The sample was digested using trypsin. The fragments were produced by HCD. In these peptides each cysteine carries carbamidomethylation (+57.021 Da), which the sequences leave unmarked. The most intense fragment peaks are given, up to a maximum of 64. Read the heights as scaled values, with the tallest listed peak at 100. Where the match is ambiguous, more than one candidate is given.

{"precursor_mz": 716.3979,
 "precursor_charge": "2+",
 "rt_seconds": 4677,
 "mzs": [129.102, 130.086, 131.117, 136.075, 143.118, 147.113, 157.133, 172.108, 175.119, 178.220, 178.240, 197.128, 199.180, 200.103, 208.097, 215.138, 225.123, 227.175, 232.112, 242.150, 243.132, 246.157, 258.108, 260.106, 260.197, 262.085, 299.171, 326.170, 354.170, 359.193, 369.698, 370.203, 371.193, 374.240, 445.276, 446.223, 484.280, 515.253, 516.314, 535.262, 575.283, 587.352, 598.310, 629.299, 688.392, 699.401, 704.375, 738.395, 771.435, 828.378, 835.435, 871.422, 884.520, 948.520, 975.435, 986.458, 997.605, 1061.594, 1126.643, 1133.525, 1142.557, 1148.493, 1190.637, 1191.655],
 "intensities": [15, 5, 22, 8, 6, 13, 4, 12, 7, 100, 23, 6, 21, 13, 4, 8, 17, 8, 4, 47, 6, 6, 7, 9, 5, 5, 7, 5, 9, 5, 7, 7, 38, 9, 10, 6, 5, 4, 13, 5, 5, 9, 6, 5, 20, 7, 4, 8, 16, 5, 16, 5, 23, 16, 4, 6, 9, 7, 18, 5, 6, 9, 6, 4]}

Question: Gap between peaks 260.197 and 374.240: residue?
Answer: Measured gap 114.043 versus residue mass 114.043: a match to asparagine (N).

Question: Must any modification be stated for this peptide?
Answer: The answer is yes: oxidation on M6.

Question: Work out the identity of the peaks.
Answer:
147.11,y(1) +K
260.20,y(2) +I
374.24,y(3) +N
445.28,y(4) +A
516.31,y(5) +A
587.35,y(6) +A
688.39,y(7) +T
835.44,y(8) +M[Oxidation]
948.52,y(9) +L
1061.59,y(10) +I
1190.64,y(11) +E
242.15,b(2) +LQ
371.19,b(3) +E
484.28,b(4) +I
129.10,y(1)-H2O
130.09,y(1)-NH3
771.44,y(8)-CH4SO
884.52,y(9)-CH4SO
997.61,y(10)-CH4SO
1126.64,y(11)-CH4SO
225.12,b(2)-NH3
354.17,b(3)-NH3
299.17,internal ANI

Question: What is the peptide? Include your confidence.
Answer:
1) LQEILM[Oxidation]TAAANIK (0.99)

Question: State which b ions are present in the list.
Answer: b2, b3 and b4.

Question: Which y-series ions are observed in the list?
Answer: y1, y2, y3, y4, y5, y6, y7, y8, y9, y10 and y11.

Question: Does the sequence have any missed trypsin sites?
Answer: No missed cleavages.

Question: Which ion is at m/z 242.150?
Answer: Peak m/z 242.150 -> b(2): the first 2 residues (LQ), charge 1+.